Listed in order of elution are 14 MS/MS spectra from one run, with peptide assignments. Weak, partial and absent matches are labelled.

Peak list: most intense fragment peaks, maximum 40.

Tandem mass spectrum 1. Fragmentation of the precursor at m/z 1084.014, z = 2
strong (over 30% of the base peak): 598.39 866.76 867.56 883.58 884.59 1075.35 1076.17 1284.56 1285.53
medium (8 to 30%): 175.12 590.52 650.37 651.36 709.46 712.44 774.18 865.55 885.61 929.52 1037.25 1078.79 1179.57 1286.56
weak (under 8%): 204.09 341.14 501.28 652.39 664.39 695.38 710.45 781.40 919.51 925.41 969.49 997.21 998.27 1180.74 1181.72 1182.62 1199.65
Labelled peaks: 883.58 (y7), 1284.56 (b12), 1075.35 (prec-H2O++), 1285.53 (b12 isotope), 884.59 (y7 isotope), 866.76 (y15++), 865.55 (y7-H2O), 175.12 (y1), 650.37 (a7), 774.18 (y13++), 997.21 (b18++), 969.49 (b9)
Assignment: FATDGEGYKPCDPQVIRDR [0.90]
Cleavages seen: 5 of 18
From protein: Spectrin beta chain, non-erythrocytic 1 (Sptbn1, Q62261)
Position in protein: 594-612
Protein's organism: Mus musculus

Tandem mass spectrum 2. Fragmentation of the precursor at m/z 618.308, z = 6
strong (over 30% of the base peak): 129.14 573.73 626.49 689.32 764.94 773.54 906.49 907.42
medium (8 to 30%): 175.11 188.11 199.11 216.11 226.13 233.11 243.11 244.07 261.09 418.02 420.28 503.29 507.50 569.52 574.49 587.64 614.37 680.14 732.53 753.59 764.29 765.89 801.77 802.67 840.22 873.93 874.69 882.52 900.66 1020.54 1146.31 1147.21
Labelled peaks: 906.49 (y24+++), 689.32 (y17+++), 626.49 (y10++), 233.11 (a2), 261.09 (b2), 503.29 (y4 or b4), 1146.31 (y19++), 243.11 (b2-H2O), 753.59 (y6), 175.11 (y1), 188.11 (b3++), 507.50 (y8++), 873.93 (y23+++), 840.22 (y22+++), 882.52 (y7)
Assignment: MENQLSASKPTGGLPETAREQLDTHMELHSQLR [0.90]
Cleavages seen: 12 of 32
From protein: Microtubule-actin cross-linking factor 1, isoforms 6/7 (Macf1, Q69ZZ9)
Position in protein: 2270-2302
Protein's organism: Mus musculus

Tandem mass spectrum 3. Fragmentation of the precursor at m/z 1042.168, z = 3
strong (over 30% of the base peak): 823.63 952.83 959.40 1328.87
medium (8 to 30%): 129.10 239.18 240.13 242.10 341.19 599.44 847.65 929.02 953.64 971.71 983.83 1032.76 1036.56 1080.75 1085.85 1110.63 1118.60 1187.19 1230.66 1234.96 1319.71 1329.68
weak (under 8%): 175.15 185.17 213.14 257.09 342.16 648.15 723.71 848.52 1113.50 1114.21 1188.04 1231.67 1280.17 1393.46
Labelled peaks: 1328.87 (y25++), 1187.19 (y22++), 341.19 (b3), 1036.56 (prec-H2O+++), 971.71 (y27+++), 929.02 (y26+++), 1319.71 (y25-H2O++), 983.83 (y18++), 129.10 (y1-H2O), 1032.76 (y19-H2O++ or y19-NH3++), 1118.60 (y10), 723.71 (y20+++), 213.14 (b2), 1280.17 (y24++), 1113.50 (y21++), 185.17 (a2)
Assignment: VLQKPSVFGSDSDDDETSVSESLQREAAK [0.90]
Cleavages seen: 9 of 28
From protein: Nuclear speckle splicing regulatory protein 1 (Nsrp1, Q5NCR9)
Position in protein: 22-50
Protein's organism: Mus musculus

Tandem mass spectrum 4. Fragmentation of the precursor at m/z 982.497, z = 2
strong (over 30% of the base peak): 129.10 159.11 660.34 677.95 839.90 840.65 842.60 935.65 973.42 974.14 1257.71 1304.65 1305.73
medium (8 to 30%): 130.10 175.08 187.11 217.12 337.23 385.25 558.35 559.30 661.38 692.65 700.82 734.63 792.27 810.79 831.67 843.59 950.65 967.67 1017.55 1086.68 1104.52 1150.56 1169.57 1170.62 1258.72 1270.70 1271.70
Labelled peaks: 973.42 (prec-H2O++), 660.34 (b6), 159.11 (W immonium), 1304.65 (y12), 175.08 (y1), 1086.68 (y10-H2O), 661.38 (b6 isotope), 1104.52 (y10), 1017.55 (y9)
Assignment: STSRLDSLSSAISPSWNR [0.90]
Cleavages seen: 4 of 17
From protein: Unconventional myosin-XVIIIa (Myo18a, A0A4Y5WWJ7)
Position in protein: 2125-2142
Protein's organism: Mus musculus

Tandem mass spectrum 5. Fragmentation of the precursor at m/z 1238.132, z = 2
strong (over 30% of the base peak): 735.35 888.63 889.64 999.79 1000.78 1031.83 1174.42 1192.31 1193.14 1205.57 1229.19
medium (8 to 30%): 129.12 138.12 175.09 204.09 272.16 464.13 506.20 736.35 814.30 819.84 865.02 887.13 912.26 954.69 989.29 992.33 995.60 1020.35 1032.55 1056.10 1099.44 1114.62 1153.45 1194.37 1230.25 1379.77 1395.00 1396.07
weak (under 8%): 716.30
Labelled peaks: 735.35 (b7), 1229.19 (prec-H2O++), 1153.45 (b11), 992.33 (y17++), 129.12 (y1-H2O), 995.60 (b9), 1379.77 (y12), 272.16 (b3), 814.30 (b8-H2O), 464.13 (a5), 736.35 (b7 isotope)
Assignment: AVTGYKDPYTGEQISLFQAMKK [0.90]
Cleavages seen: 6 of 21
From protein: Plectin (Plec, Q9QXS1)
Position in protein: 2917-2938
Protein's organism: Mus musculus

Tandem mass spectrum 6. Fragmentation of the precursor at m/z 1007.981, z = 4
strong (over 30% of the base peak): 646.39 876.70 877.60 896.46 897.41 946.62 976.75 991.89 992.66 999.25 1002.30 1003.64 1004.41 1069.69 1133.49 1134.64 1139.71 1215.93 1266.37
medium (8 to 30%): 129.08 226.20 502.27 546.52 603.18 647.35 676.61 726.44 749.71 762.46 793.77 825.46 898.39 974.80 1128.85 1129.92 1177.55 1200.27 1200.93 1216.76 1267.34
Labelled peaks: 876.70 (y16++), 1003.64 (prec-H2O++++), 896.46 (b9), 1069.69 (y19++), 646.39 (y6), 976.75 (y18++), 946.62 (b17++), 1266.37 (y22++), 897.41 (b9 isotope), 1215.93 (y21++), 1139.71 (b20++), 1128.85 (b30+++), 825.46 (b8), 1200.27 (y32+++), 129.08 (y1-H2O), 647.35 (y6 isotope), 726.44 (b7), 676.61 (b13++), 749.71 (b14++), 502.27 (b5)
Assignment: SSQQASHVAPKETFTYEWTVPKEM(+15.99)GPTYADPVCLSK [0.90]
Cleavages seen: 12 of 35
From protein: Ceruloplasmin (Cp, G3X8Q5)
Position in protein: 496-531
Protein's organism: Mus musculus

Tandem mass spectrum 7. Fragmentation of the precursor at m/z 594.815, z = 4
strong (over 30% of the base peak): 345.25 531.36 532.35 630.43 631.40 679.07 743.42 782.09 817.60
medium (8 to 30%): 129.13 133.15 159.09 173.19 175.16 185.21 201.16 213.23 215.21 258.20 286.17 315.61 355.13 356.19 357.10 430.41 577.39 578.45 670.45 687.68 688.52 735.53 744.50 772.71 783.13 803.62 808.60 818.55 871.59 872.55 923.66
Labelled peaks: 531.36 (y4), 630.43 (y5), 817.60 (b16++), 782.09 (b15++), 743.42 (y6), 631.40 (y5 isotope), 532.35 (y4 isotope), 679.07 (b13-H2O++), 345.25 (y3 or b3), 871.59 (y8), 175.16 (y1), 159.09 (W immonium), 808.60 (b16-H2O++), 173.19 (b3++ or y3++), 258.20 (b2), 872.55 (y8 isotope), 923.66 (b18++)
Assignment: EKSKPYPGAELSSMGAIVWAVR [0.90]
Cleavages seen: 7 of 21
From protein: Signal-induced proliferation-associated 1-like protein 1 (Sipa1l1, Q8C0T5)
Position in protein: 843-864
Protein's organism: Mus musculus

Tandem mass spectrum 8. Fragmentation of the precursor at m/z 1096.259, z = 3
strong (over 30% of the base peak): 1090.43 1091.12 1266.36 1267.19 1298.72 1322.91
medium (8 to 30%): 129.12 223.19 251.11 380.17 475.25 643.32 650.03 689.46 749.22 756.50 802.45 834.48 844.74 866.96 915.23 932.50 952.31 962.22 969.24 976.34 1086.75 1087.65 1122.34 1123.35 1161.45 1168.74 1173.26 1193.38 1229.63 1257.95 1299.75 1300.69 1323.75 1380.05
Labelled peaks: 1266.36 (y24++), 1322.91 (y25++), 1090.43 (prec-H2O+++), 756.50 (b7), 129.12 (y1-H2O), 689.46 (y6), 643.32 (b6), 802.45 (y7), 844.74 (y24+++), 866.96 (b16++ or b25+++)
Assignment: TKDGQILPVPNVVVRDVACGANHTLVLDSQK [0.60]; else anything else [0.40]

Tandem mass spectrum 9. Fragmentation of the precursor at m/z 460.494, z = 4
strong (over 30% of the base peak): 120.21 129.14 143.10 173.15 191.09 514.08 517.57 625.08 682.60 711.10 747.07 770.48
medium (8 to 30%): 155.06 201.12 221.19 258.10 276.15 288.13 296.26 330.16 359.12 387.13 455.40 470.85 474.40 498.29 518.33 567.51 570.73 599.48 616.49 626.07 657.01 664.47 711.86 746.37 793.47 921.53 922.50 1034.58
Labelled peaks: 711.10 (y12++), 120.21 (F immonium), 129.14 (y1-H2O), 625.08 (y10++), 517.57 (y4 or y8++), 173.15 (a2), 682.60 (y11++), 474.40 (y12+++), 498.29 (y13+++), 296.26 (b6++), 793.47 (y6), 567.51 (y9++), 570.73 (y15+++), 201.12 (b2), 921.53 (y7), 664.47 (y5), 258.10 (y2-H2O), 455.40 (y11+++), 387.13 (y3-NH3), 276.15 (y2), 746.37 (y13++), 330.16 (b3-H2O), 1034.58 (y8)
Assignment: EAFAGDDVIKEFLKEK [0.99]
Cleavages seen: 12 of 15
From protein: U3 small nucleolar RNA-associated protein 14 homolog A (Utp14a, Q640M1)
Position in protein: 594-609
Protein's organism: Mus musculus

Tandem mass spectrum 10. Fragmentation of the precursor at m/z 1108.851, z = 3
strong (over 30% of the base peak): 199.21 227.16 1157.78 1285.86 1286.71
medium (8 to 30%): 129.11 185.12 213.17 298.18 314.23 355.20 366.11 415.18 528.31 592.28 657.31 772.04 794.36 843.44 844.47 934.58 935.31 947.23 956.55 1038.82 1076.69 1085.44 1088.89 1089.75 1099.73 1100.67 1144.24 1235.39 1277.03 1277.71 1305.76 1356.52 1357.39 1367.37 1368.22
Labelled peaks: 1285.86 (y22++), 199.21 (a2), 227.16 (b2), 1157.78 (y19++), 1367.37 (y23++), 314.23 (b3), 843.44 (y6), 1085.44 (y8), 528.31 (y4), 415.18 (y3), 1099.73 (y18-H2O++), 657.31 (y5), 956.55 (y7), 592.28 (b5), 129.11 (y1-H2O), 934.58 (b17++), 844.47 (y6 isotope)
Assignment: LISYDYPSAVQSQTGEQDEQELWELHMK [0.90]
Cleavages seen: 12 of 27
From protein: Centriole and centriolar satellite protein OFD1 (Ofd1, Q80Z25)
Position in protein: 872-899
Protein's organism: Mus musculus

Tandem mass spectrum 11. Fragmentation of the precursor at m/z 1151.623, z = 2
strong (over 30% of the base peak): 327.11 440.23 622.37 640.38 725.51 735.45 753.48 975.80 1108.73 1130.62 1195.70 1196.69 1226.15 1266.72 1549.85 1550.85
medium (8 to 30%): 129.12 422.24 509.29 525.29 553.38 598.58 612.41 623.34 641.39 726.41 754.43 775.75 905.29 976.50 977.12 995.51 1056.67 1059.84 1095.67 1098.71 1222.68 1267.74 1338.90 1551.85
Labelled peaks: 1195.70 (y12), 1196.69 (y12 isotope), 753.48 (b8), 440.23 (b5), 640.38 (b7), 1549.85 (y16), 1266.72 (y13), 622.37 (b7-H2O), 1550.85 (y16 isotope), 725.51 (a8), 735.45 (b8-H2O), 1267.74 (y13 isotope), 775.75 (y16++), 754.43 (b8 isotope), 598.58 (y12++), 612.41 (a7), 553.38 (b6), 1098.71 (y11), 525.29 (a6), 623.34 (b7-H2O isotope), 641.39 (b7 isotope), 422.24 (b5-H2O)
Assignment: LPGGDLSLPGEAPPATVQAATLAR [0.90]
Cleavages seen: 7 of 23

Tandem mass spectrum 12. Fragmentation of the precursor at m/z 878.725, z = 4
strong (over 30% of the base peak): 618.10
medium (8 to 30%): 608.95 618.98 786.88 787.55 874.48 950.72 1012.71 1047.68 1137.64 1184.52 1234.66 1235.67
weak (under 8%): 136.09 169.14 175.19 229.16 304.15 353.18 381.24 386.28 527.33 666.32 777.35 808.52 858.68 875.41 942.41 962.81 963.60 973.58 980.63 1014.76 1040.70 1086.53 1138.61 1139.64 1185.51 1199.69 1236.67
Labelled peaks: 618.10 (y12++), 1234.66 (y12), 1235.67 (y12 isotope), 874.48 (prec-H2O++++), 950.72 (y19++), 1137.64 (y11), 136.09 (Y immonium), 1139.64 (b23++), 1040.70 (y10), 527.33 (b6), 858.68 (y17++), 1138.61 (y11 isotope), 353.18 (y3-H2O), 386.28 (a5)
Assignment: GSLGVLLGGDYRVEPVPSTPSPVPPSTPLLSAHSK [0.60]; else anything else [0.40]

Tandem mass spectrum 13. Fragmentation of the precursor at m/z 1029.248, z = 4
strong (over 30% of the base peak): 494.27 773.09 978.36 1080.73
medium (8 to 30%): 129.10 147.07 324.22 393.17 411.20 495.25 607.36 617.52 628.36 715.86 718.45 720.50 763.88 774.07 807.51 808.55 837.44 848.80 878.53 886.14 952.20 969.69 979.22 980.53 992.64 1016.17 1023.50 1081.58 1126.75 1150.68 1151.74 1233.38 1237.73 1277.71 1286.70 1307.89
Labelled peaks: 978.36 (y19++), 773.09 (y15++), 494.27 (y4), 1080.73 (b20++), 807.51 (y7), 1016.17 (b19++), 495.25 (y4 isotope), 808.55 (y7 isotope), 1150.68 (y11), 992.64 (y9), 607.36 (y5), 878.53 (y8), 1237.73 (y12), 952.20 (b18++), 720.50 (y6), 129.10 (y1-H2O), 147.07 (y1), 1151.74 (y11 isotope)
Assignment: SKGPLSQLCDTNEAVEETQEPPESPPLSASNASLLPSYK [0.90]
Cleavages seen: 13 of 38
From protein: Protein Shroom4 (Shroom4, Q1W617)
Position in protein: 599-637
Protein's organism: Mus musculus

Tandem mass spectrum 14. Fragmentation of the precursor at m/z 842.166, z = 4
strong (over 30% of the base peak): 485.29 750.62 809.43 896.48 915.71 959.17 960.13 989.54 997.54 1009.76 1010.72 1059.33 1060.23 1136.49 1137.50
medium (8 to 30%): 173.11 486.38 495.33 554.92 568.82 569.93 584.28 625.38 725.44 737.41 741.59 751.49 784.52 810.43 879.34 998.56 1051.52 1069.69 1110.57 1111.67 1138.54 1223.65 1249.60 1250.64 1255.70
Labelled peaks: 1009.76 (y18++), 959.17 (y17++), 1059.33 (y19++), 1136.49 (b10), 915.71 (y16++), 1137.50 (b10 isotope), 997.54 (y9), 989.54 (b9), 896.48 (y8), 809.43 (y7), 568.82 (b10++), 998.56 (y9 isotope), 1110.57 (y10), 625.38 (y5), 784.52 (y14++), 1249.60 (b11), 173.11 (b2), 1111.67 (y10 isotope), 1223.65 (y11), 1250.64 (b11 isotope), 495.33 (b9++), 725.44 (b13++)
Assignment: TATEKDVEDFIVTSFDSQELLTSPSHELAR [0.99]
Cleavages seen: 14 of 29
From protein: Pericentrin (Pcnt, P48725)
Position in protein: 1937-1966
Protein's organism: Mus musculus

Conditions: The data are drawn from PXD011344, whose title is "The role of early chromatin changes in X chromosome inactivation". The sample analysed here came from Mus musculus. The study examines the order of chromatin and transcription changes during X chromosome loss of activity, induced by doxycycline-driven Xist expression in female mouse embryonic stem cells. To find HDAC3 interaction partners, anti-FLAG immunoprecipitations from endogenously 3xFLAG-tagged HDAC3 cells were compared with untagged parental cells by label-free mass spectrometry, in five replicates each. Sample conditions: strain: TX1072 female embryonic stem cell line or derived clone; material: embryonic stem cell nuclear extract; extract: anti-FLAG immunoprecipitation, on-bead digest. Proteolysis: trypsin. Instrument: Orbitrap Fusion, HCD. Fragment m/z values are accurate only to about 0.5.